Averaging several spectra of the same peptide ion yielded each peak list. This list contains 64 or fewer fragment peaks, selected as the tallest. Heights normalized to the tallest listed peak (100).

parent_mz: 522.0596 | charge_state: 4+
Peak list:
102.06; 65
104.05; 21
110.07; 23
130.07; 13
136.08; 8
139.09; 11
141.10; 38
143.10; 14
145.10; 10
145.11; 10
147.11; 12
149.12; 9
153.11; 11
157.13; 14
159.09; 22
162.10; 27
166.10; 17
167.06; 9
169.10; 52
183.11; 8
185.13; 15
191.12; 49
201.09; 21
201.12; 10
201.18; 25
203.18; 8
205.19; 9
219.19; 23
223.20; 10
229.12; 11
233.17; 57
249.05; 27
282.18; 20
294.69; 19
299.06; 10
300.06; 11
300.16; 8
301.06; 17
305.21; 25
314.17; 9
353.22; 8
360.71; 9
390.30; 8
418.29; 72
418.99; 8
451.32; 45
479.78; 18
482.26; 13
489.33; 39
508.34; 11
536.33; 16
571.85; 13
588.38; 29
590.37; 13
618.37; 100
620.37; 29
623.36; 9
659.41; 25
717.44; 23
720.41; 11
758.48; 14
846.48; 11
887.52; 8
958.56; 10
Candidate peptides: {"[iTRAQ8plex]-LAEVEPALAEVAHK[iTRAQ8plex]": "99%"}
Calculated mass: 2084.2091 Da
Matched intensity: 50%
Protein: D-amino acid dehydrogenase (dadA, P0A6J5)
Protein positions: 172-185
Residues whose order the peaks leave open: none
Matched peaks: 618.37 b3, 418.29 b1, 102.06 imm E, 451.32 y1, 489.33 b2, 620.37 y9^2+, 588.38 y2, 659.41 y3, 305.21 intact tag, 110.07 imm H, 717.44 b4, 282.18 internal PAL, 294.69 y2^2+, 479.78 y6^2+, 536.33 y7^2+, 758.48 y4, 571.85 y8^2+, 482.26 internal PALAE, 590.37 a3, 846.48 b5, 958.56 y6, 314.17 internal LAE, 353.22 internal PALA, 887.52 y5, 390.30 a1, 300.16 internal AEV

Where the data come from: The analysed material came from Escherichia coli. The technique used to fragment the peptides was HCD.